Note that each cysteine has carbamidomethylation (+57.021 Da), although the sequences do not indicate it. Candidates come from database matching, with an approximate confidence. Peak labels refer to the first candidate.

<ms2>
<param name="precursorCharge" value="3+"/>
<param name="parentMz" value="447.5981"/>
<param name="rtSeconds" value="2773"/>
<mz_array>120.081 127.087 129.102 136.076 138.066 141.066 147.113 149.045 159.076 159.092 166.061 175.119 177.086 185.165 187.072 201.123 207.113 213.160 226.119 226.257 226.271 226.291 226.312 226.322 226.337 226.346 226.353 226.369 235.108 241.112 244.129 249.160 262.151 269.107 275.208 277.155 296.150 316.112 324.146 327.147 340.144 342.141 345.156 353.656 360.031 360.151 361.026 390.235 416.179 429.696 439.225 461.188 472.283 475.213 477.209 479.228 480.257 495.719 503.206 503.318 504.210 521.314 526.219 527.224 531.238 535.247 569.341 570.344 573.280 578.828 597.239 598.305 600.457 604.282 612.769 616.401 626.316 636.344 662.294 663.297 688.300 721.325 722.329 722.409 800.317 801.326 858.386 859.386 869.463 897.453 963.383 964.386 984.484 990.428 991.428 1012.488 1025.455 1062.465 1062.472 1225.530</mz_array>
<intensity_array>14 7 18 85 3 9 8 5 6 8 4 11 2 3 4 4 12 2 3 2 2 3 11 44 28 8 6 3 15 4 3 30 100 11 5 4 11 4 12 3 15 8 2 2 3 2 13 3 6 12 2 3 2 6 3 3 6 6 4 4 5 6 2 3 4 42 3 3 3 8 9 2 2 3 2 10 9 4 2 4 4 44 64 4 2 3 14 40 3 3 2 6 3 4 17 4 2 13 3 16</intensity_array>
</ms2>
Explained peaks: 147.113 (y1 +K), 275.208 (y2 +K), 390.235 (y3 +D), 503.318 (y4 +L), 616.401 (y5 +L), 416.179 (b4), 626.316 (b6 +PL), 129.102 (y1-H2O)
Peptide call: DGKDPLVLLDKK, 0.90
Elemental formula: C60H105N15O19
Calculated monoisotopic mass: 1339.7711 Da
Precursor mass error: +1.0 ppm
Share of listed intensity explained: 6%
Bonds covered: 7 of 11
Measured neutral mass: 1339.772 Da
Residues the ladder does not order: D1-D4, P5-L6

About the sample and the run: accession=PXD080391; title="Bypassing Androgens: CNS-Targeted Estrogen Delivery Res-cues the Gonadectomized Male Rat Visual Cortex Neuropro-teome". The sample originates from Rattus norvegicus. Conditions of this sample: strain: Brown Norway; material: visual cortex. Proteolytic enzyme: trypsin. Spectra from Orbitrap Exploris 480.